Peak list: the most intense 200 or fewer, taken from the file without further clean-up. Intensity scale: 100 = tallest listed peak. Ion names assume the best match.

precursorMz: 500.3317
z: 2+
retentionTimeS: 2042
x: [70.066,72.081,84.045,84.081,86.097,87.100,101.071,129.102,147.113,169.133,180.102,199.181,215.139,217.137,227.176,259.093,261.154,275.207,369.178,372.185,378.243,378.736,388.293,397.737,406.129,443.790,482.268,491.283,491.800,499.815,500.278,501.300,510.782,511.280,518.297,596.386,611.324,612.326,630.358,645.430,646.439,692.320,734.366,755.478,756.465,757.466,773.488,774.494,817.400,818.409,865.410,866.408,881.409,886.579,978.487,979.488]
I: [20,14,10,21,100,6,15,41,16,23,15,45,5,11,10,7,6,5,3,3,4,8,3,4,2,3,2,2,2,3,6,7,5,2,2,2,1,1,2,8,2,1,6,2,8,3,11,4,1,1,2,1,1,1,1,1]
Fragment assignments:
- 86.097: imm L/I
- 199.181: a2
- 129.102: y1-H2O
- 84.081: imm K-NH3
- 147.113: y1
- 101.071: imm Q
- 773.488: y7
- 84.045: imm Q-NH3
- 227.176: b2
- 756.465: y7-NH3
- 378.736: y7-NH3²⁺
- 645.430: y6
- 87.100: imm L/I M+1
- 275.207: y2
- 774.494: y7 M+1
- 378.243: y7-H2O²⁺
- 388.293: y3
- 443.790: y8²⁺
- 757.466: y7-NH3 M+1
- 646.439: y6 M+1
- 755.478: y7-H2O
- 886.579: y8
Likeliest peptide: LIQGSILKK
Match confidence: near certain, 99%
PTMs: none
Chemical formula: C46H86N12O12
Share of listed intensity explained: 66%
Precursor neutral mass: 998.649 Da

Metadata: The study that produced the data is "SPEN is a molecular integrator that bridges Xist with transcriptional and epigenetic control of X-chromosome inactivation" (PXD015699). This one is from Mus musculus. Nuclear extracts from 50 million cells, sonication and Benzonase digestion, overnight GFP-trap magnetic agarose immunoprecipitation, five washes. Sample details: material: nuclear extract; extract: GFP-trap immunoprecipitate. Digestion: trypsin. Spectra were acquired by HCD fragmentation; the instrument was Q Exactive HF-X.